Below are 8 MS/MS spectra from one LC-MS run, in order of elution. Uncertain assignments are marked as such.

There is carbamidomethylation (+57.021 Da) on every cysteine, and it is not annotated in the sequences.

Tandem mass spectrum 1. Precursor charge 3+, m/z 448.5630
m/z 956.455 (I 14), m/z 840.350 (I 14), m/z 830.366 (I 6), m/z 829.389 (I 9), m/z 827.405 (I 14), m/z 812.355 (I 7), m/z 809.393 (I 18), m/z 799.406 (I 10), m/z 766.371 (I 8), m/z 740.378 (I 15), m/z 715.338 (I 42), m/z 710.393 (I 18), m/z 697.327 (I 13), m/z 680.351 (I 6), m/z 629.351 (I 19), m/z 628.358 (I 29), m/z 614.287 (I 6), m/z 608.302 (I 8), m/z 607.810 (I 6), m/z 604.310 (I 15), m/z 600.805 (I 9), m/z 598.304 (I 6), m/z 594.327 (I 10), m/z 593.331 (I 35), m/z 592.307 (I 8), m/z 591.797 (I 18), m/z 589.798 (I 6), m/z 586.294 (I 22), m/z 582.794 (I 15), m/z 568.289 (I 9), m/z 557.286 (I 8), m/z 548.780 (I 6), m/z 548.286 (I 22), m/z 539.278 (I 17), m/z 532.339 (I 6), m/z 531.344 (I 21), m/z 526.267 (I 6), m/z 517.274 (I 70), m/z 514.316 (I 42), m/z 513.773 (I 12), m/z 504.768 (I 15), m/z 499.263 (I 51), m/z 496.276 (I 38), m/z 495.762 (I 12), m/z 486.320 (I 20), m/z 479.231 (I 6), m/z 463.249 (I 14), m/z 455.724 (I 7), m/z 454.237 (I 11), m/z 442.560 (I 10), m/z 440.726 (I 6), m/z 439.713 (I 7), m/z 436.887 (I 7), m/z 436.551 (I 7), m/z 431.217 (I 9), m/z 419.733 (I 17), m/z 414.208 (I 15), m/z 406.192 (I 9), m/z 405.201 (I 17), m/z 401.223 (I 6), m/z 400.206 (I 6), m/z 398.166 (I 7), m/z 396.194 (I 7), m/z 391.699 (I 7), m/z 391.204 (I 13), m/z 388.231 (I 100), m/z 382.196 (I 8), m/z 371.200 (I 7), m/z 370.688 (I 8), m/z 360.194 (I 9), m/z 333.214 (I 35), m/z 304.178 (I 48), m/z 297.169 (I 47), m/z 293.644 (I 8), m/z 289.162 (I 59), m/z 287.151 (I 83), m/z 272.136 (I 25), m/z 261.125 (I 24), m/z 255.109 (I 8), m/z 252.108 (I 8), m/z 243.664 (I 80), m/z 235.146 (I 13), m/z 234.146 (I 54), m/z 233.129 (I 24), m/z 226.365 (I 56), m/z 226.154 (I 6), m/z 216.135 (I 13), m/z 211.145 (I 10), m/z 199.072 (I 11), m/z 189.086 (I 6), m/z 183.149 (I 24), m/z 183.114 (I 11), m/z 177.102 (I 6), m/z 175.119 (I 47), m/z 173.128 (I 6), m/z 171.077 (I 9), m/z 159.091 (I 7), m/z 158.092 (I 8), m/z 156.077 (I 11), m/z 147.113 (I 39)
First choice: FRPLN(-nh3)ESEVNR (confidence 0.70)
Measured neutral mass: 1342.667 Da
Fragment ions:
y1-17	158.092
y1	175.119
internal-PL-28	183.149
internal-PL	211.145
y2-17	272.136
b2-17	287.151
y2	289.162
b5-18^2	297.169
b2	304.178
b6^2	370.688
y3-17	371.200
y3	388.231
b7-18^2	405.201
b7^2	414.208
precursor-18^3	442.560
a4	486.320
y4-18	499.263
b4	514.316
y4	517.274
y5-18	586.294
y10-18^2	589.798
y5	604.310
y6-18	715.338
b6	740.378
a7	799.406
b7-18	809.393
y7-18	812.355
b7	827.405
y7	830.366
b8	956.455

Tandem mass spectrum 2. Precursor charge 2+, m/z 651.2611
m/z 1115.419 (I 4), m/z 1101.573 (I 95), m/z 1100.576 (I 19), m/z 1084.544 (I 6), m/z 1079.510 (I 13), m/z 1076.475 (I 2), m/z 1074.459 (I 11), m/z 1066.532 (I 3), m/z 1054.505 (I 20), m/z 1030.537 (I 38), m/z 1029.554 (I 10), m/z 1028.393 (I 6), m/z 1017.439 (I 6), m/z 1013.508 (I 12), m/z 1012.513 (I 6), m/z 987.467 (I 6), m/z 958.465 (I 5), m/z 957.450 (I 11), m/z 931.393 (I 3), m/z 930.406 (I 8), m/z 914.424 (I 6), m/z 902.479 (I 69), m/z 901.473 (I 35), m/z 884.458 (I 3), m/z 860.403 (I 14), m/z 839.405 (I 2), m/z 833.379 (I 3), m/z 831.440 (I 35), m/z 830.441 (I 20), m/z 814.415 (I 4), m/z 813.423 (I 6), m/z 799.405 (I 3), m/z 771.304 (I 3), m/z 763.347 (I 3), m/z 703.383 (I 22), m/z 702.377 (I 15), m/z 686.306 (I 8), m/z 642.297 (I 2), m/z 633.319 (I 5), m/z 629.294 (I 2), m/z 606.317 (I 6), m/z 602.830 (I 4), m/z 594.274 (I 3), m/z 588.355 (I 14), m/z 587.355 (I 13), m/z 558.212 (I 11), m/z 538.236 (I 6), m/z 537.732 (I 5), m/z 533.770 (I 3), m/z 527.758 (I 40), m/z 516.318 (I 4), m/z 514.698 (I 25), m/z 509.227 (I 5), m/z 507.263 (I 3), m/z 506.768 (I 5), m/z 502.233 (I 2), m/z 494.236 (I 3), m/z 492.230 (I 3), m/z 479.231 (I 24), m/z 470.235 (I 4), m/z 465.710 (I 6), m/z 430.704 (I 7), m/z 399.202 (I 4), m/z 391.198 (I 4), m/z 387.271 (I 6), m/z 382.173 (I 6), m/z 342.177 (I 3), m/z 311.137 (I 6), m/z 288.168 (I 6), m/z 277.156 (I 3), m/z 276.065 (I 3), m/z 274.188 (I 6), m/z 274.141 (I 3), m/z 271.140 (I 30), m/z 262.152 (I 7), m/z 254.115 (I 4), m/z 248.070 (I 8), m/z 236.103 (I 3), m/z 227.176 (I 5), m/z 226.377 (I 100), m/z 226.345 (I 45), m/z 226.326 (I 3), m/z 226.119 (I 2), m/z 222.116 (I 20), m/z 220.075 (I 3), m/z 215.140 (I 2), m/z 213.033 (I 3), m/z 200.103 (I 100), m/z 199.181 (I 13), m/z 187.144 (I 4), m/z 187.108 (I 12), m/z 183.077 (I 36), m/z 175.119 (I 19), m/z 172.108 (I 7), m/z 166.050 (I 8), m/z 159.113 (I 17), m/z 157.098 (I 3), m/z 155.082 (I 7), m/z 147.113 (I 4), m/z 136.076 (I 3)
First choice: SVSPCS(ph)NVESR (confidence 0.55)
Measured neutral mass: 1300.508 Da
Fragment ions:
a2	159.113
y1	175.119
b2	187.108
y2	262.152
b3	274.141
y3	391.198
y8-98^2	465.710
y9-98^2	509.227
y8^2	514.698
y9^2	558.212
y6	771.304
y8-98	930.406
y9-98	1017.439
y8	1028.393
y9	1115.419

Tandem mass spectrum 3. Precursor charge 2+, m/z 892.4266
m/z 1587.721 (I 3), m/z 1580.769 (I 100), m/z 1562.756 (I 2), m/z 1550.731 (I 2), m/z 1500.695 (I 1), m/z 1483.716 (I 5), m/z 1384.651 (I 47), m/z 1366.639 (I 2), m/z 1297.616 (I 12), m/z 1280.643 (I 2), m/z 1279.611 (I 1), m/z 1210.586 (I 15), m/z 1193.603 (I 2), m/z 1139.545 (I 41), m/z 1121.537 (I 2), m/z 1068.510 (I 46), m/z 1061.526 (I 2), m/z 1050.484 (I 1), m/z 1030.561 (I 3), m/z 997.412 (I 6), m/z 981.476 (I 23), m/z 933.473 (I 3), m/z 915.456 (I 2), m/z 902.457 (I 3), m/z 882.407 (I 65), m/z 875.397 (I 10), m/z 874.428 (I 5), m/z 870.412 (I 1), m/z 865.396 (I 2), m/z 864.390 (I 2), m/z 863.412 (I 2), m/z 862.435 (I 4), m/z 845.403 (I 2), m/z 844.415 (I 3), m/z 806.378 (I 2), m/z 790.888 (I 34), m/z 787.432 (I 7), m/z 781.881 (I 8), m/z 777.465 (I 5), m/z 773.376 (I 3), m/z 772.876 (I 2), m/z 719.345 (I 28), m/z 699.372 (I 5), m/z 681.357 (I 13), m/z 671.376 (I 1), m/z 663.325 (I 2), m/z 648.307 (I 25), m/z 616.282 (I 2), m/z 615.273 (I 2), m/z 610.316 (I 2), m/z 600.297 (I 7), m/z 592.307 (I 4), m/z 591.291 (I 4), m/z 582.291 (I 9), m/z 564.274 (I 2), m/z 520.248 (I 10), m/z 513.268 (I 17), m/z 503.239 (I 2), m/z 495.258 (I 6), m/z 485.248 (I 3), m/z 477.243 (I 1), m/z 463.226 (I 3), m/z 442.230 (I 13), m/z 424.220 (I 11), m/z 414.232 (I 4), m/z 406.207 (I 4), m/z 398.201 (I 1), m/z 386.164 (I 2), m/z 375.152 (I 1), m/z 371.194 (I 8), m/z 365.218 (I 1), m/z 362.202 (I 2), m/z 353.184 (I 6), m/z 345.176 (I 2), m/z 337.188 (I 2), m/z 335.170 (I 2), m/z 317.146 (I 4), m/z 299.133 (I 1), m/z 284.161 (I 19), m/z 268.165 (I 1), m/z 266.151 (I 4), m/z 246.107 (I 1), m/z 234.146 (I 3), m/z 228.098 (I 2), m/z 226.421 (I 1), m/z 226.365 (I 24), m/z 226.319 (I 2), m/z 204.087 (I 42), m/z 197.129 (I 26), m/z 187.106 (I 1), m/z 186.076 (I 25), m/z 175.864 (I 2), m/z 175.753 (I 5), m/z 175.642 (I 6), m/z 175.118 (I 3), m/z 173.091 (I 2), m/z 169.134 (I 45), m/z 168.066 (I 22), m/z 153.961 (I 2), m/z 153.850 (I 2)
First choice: TASDESYKDPTNIQSK (confidence 0.50)
Measured neutral mass: 1782.839 Da
Fragment ions:
b2	173.091
y2	234.146
y3-17	345.176
y3	362.202
b4	375.152
y7	787.432
y14^2	806.378
y8	902.457
b9	997.412
y9	1030.561
y10	1193.603
y11	1280.643

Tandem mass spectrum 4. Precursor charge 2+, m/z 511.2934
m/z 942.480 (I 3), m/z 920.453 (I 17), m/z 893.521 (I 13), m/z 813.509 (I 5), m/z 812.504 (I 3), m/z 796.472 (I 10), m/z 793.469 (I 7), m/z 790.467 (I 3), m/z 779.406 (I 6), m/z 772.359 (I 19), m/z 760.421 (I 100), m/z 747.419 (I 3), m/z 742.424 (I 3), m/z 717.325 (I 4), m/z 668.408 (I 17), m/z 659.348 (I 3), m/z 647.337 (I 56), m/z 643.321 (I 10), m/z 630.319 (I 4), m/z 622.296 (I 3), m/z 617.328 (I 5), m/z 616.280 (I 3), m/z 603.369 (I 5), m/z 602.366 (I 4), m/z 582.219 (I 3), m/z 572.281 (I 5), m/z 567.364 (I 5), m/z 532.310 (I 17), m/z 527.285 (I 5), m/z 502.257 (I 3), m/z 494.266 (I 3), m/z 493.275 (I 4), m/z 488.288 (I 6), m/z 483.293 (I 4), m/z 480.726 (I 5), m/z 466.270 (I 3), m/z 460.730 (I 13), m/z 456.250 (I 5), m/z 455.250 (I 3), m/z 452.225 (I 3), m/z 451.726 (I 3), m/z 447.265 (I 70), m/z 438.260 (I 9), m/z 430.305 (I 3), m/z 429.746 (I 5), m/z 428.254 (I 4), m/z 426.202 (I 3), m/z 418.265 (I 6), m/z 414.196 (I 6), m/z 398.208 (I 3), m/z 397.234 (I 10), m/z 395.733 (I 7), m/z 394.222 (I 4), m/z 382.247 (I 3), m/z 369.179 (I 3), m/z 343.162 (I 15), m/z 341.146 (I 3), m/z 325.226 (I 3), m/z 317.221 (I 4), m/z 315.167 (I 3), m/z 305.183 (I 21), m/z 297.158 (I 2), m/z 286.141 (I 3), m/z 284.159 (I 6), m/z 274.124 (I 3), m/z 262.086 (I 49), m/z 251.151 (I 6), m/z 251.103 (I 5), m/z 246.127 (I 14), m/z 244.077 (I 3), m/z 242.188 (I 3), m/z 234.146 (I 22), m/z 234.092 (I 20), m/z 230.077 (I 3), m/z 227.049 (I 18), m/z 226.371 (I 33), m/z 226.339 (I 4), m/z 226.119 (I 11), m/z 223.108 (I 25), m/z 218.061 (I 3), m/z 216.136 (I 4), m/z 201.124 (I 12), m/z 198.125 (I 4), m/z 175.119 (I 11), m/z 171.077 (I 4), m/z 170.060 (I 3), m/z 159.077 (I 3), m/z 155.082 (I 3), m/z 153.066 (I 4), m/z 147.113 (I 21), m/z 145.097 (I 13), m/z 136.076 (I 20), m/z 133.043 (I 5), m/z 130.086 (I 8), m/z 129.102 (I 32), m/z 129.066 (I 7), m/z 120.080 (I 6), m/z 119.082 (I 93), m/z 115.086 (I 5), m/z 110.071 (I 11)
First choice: GAPQTHLGLK (confidence 0.99)
Modified residues: none
Share of listed intensity explained: 21%
Cleavages seen: 7 of 9
Measured neutral mass: 1020.572 Da
Residues whose order the peaks leave open: G1-A2, G8-L9
Fragment ions:
immonium H	110.071
b2	129.066
y1-18	129.102
y1-17	130.086
y1	147.113
a3	198.125
b3	226.119
y2-18	242.188
y3	317.221
y4	430.305
y8-18^2	438.260
y8^2	447.265
y5	567.364
y6	668.408
y7	796.472
y8	893.521

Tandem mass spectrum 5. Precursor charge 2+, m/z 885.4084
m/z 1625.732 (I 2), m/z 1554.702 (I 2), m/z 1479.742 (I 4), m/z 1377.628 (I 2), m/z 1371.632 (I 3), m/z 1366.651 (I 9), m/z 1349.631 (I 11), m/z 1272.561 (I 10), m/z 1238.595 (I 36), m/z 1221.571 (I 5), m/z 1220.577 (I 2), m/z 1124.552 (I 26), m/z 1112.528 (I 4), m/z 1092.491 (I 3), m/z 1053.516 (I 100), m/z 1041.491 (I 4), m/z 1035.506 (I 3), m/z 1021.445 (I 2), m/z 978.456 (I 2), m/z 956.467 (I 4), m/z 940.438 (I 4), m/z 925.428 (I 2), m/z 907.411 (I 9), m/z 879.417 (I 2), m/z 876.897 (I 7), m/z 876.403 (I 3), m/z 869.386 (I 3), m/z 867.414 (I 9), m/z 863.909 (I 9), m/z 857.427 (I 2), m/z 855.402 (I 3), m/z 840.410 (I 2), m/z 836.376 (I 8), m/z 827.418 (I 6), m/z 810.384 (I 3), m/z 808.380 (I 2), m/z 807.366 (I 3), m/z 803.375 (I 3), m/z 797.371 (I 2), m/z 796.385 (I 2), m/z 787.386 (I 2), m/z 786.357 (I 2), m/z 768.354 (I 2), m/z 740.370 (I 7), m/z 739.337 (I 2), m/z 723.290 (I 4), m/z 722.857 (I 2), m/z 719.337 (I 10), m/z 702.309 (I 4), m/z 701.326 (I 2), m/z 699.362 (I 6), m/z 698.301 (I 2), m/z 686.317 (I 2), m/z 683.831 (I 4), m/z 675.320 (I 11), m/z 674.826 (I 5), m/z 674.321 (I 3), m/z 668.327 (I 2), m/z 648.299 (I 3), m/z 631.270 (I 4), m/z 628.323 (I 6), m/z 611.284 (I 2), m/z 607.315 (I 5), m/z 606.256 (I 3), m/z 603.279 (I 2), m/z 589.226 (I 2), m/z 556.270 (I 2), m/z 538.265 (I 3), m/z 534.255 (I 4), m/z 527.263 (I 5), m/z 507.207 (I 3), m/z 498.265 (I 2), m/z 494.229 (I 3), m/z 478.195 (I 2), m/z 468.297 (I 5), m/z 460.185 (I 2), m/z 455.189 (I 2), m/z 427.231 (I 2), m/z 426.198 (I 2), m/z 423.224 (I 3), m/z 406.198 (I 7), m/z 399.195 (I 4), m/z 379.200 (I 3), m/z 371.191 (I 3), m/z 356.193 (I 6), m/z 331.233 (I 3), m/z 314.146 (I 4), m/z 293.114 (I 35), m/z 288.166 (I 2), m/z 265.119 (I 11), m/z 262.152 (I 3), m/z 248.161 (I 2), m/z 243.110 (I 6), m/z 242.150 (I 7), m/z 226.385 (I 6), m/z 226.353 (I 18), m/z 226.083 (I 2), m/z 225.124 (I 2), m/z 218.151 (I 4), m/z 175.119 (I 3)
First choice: (carb)-LNQVCATHQHFESR (confidence 0.40)
Measured neutral mass: 1768.802 Da
Fragment ions:
y1	175.119
y2	262.152
b3	399.195
b4	498.265
y4	538.265
y5	675.320
y11^2	686.317
y6-17	786.357
y6	803.375
y13^2	807.366
precursor-18^2	876.403
precursor-17^2	876.897
y7	940.438
y8	1041.491
y9	1112.528
y10	1272.561
y11	1371.632

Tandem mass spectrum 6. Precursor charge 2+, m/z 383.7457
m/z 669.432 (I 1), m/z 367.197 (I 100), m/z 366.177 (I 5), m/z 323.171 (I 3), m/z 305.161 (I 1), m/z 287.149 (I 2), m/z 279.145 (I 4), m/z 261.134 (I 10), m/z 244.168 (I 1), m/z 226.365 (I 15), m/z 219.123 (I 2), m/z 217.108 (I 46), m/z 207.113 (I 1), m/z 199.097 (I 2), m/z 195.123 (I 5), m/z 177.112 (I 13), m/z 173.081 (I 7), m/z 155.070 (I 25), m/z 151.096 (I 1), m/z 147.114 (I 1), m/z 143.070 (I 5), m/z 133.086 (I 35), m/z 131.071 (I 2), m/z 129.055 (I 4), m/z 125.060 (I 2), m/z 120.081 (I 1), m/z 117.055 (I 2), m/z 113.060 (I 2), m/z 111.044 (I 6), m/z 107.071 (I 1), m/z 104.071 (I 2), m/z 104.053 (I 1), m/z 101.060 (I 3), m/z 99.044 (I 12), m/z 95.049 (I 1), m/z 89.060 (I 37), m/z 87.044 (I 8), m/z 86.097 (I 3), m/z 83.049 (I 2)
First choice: PALQLPK (confidence 0.35)
Measured neutral mass: 765.477 Da
Fragment ions:
immonium L/I	86.097
y1	147.114
y2	244.168
y6	669.432

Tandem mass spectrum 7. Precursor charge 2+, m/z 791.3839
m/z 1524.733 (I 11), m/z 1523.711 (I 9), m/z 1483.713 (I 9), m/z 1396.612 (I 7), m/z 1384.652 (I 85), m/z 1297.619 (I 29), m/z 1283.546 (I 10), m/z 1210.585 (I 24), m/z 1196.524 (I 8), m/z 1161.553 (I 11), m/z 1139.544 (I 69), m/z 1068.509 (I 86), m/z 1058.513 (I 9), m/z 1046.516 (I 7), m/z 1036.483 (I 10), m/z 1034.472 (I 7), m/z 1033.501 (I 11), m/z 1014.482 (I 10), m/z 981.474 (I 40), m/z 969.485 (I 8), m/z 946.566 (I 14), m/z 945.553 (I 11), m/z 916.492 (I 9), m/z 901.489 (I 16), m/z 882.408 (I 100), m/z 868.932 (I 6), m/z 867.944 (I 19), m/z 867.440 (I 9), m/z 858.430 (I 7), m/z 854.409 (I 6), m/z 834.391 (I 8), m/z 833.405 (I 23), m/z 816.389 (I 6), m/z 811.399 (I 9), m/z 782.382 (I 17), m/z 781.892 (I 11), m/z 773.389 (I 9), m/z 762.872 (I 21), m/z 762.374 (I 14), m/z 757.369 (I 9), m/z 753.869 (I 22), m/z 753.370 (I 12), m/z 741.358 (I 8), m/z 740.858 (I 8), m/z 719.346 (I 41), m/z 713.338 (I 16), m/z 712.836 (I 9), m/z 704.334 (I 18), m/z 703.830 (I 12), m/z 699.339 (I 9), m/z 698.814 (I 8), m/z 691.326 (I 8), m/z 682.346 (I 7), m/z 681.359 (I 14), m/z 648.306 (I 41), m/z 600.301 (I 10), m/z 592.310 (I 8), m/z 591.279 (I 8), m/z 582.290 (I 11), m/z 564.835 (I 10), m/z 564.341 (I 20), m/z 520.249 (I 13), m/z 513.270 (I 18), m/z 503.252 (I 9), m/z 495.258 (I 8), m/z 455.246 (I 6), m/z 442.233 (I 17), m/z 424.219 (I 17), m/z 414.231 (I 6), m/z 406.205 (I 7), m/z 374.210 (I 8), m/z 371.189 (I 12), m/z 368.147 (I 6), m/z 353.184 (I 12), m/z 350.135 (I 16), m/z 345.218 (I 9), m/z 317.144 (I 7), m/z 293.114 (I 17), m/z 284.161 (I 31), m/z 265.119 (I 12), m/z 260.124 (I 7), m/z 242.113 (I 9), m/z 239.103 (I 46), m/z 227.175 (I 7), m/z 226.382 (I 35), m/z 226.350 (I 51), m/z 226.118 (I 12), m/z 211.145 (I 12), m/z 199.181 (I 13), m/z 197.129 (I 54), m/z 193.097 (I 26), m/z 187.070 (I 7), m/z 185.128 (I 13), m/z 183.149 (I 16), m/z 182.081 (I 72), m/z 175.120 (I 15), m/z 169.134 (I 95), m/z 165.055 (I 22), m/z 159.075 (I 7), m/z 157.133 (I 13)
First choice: PVSSAASVYAGAGGSGSR isolated at M+1 (confidence 0.90)
Modified residues: none
Share of listed intensity explained: 49%
Cleavages seen: 14 of 17
Measured neutral mass: 1580.753 Da (M+1 peak)
Residues whose order the peaks leave open: S15-S17
Fragment ions:
internal-SA	159.075
a2	169.134
y1	175.120
b2	197.129
b3	284.161
internal-SSAA	317.144
b4-18	353.184
b4	371.189
y4	406.205
b5-18	424.219
b5	442.233
b6-18	495.258
b6	513.270
y6	520.249
b7-18	582.290
y7	591.279
b7	600.301
y8	648.306
b8-18	681.359
y9	719.346
precursor-18^2	781.892
precursor-17^2	782.382
y10	882.408
y11	981.474
y12	1068.509
y13	1139.544
y14	1210.585
y15	1297.619
y16	1384.652
y17	1483.713

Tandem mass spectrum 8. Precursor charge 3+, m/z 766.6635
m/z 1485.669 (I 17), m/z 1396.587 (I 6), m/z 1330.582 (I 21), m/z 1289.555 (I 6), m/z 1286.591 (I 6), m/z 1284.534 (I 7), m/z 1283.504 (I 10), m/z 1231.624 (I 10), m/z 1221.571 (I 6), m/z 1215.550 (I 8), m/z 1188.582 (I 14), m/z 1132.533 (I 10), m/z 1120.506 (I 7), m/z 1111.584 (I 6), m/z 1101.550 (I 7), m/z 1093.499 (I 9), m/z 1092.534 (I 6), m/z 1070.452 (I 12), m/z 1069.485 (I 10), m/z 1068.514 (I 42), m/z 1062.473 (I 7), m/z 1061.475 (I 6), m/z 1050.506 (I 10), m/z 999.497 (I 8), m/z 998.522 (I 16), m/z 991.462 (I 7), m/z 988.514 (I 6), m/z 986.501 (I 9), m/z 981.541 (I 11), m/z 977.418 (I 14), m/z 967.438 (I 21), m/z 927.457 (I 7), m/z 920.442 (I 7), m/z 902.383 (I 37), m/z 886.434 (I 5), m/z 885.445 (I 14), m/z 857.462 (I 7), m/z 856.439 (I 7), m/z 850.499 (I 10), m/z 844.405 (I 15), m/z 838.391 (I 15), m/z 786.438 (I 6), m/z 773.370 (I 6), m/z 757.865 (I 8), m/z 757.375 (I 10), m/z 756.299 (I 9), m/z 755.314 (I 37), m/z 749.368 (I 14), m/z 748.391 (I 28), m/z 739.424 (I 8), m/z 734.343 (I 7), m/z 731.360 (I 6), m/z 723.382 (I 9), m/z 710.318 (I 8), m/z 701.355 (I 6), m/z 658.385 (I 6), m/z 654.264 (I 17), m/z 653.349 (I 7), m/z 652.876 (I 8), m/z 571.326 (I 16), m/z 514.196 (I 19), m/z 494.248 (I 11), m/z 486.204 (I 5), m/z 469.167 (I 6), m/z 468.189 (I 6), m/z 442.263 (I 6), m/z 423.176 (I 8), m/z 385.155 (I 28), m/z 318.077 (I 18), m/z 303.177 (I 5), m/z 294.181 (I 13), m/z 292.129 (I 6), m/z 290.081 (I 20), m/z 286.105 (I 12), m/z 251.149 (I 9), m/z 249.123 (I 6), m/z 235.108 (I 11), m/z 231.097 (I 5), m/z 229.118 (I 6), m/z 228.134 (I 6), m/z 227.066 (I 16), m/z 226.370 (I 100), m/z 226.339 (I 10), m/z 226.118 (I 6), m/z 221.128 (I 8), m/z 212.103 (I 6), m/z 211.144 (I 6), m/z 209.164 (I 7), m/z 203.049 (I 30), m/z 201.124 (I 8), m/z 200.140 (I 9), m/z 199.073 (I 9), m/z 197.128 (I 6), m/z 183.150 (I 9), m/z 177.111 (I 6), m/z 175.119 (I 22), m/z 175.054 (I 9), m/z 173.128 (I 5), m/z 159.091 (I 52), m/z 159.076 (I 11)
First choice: SAWSEDHPVCNLFTCGFDR (confidence 0.99)
Modified residues: only the fixed ones
Share of listed intensity explained: 21%
Cleavages seen: 9 of 18
Measured neutral mass: 2296.969 Da
Residues whose order the peaks leave open: S1-A2, S4-H7, P8-V9, C10-N11, C15-D18
Fragment ions:
b2	159.076
immonium W	159.091
y1	175.119
internal-SEDH	469.167
y5	654.264
internal-PVCNLF	731.360
y12-18^2	734.343
y6	755.314
y7	902.383
y16^2	977.418
y17^2	1070.452
b11	1283.504
y10	1289.555
b12	1396.587
y12	1485.669

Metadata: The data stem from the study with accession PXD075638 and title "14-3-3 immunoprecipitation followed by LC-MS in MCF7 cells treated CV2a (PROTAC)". Sampled organism(s): Homo sapiens. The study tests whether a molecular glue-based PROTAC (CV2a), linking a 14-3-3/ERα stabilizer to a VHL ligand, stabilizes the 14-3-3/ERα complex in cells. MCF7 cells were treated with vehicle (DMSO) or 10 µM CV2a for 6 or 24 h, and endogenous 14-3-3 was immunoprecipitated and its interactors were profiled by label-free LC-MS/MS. Protease used: trypsin. Acquisition: HCD on Orbitrap Exploris 480.